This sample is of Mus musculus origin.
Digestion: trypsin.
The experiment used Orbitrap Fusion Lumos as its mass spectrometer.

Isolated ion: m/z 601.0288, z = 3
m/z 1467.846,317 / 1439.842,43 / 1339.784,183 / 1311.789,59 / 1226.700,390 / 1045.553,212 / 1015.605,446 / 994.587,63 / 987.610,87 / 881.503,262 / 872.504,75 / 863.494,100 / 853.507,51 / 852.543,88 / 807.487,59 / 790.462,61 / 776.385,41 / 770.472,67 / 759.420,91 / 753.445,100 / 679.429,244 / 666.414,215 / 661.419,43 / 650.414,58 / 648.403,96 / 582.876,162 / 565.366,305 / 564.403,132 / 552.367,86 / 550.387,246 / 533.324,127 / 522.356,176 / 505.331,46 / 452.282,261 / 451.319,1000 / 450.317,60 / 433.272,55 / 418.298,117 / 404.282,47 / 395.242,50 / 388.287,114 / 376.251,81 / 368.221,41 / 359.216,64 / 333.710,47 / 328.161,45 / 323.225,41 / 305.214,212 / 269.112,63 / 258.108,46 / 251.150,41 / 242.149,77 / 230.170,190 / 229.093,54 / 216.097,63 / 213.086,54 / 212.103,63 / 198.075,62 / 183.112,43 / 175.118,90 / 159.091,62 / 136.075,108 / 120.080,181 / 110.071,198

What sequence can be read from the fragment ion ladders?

The neutral mass calculated from the precursor m/z 601.0288 and charge 3+ is 1800.065 Da.

y series | from C-terminus | start H2O + H+ (19.018):
y1 451.319: +432.301 = K(+304.21)
y2 550.387: +99.068 = V
y3 679.429: +129.042 = E
y4 807.487: +128.058 = Q
Between the last y ion and the whole peptide (MH+): 993.58 = an unresolved gap

b ladder from the N-terminus, baseline proton = 1.007:
b1 452.282: +451.275 = F with the terminal +304.21
b2 565.366: +113.084 = L/I
b3 666.414: +101.048 = T
b4 753.445: +87.031 = S
b5 881.503: +128.058 = Q
b6 994.587: +113.084 = L/I

Spectrum assigned to [+304.2071]-FLTSQLQEVK[+304.2071] (calc. 1800.064 Da). The mass differences alone cannot distinguish L from I.

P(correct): 99%
Ion assignments: 120.080 [imm(F)]; 305.214 [intact tag]; 395.242 [y4-H2O²⁺]; 451.319 [y1]; 452.282 [b1]; 550.387 [y2]; 565.366 [b2]; 648.403 [b3-H2O]; 661.419 [y3-H2O]; 666.414 [b3]; 679.429 [y3]; 753.445 [b4]; 790.462 [y4-NH3]; 807.487 [y4]; 853.507 [a5]; 863.494 [b5-H2O]; 881.503 [b5]; 994.587 [b6]